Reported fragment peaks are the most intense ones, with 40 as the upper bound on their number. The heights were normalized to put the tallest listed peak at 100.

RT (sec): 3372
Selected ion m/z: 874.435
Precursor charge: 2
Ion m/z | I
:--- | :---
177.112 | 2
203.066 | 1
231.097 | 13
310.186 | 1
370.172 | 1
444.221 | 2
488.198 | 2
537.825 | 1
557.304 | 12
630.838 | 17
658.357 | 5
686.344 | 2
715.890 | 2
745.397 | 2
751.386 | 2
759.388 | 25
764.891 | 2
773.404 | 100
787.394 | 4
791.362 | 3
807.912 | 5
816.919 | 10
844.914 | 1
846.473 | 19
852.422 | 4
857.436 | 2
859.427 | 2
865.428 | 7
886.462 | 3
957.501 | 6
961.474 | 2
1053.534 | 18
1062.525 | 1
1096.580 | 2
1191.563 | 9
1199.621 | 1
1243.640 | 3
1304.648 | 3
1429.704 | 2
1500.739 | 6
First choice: SDVGEFRAVTELGRPD (99%)
Modified residues: none
Calculated mass: 1746.8537 Da
Backbone bonds with an ion: 10 of 15
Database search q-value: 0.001
From protein: HLA class II histocompatibility antigen, DRB1 beta chain (HLA-DRB1, P01911)
Protein positions: 71-86
Precursor neutral mass: 1746.855 Da
Stretches of unproven order: S1-D2, V3-E5, F6-R7, G13-R14
Peaks accounted for: 203.066 is b2, 231.097 is y2, 370.172 is y3-17, 444.221 is y4, 488.198 is b5, 557.304 is y5, 630.838 is y11(2+), 686.344 is y6, 759.388 is b14(2+), 764.891 is y14-17(2+), 773.404 is y14(2+), 787.394 is y7, 791.362 is b7, 807.912 is b15(2+), 865.428 is parent-18(2+), 886.462 is y8, 957.501 is y9, 961.474 is b9, 1062.525 is b10, 1096.580 is y10-17, 1191.563 is b11, 1243.640 is y11-17, 1304.648 is b12, 1429.704 is y13-17, 1500.739 is b14-17

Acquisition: Origin (species): Homo sapiens. W6/32 immunoprecipitation of MHC class I from CHAPS lysates, TFA elution, split onto C18 Sep-Pak with 5/20/35/50% ACN or sequential elution, C18 desalting; nanoLC (EASY-nLC 1200, C18-AQ, 44 min) on Orbitrap Exploris 480 / Q Exactive, DDA. The peptides went into the measurement without being digested by a protease. Fragmentation mode: HCD.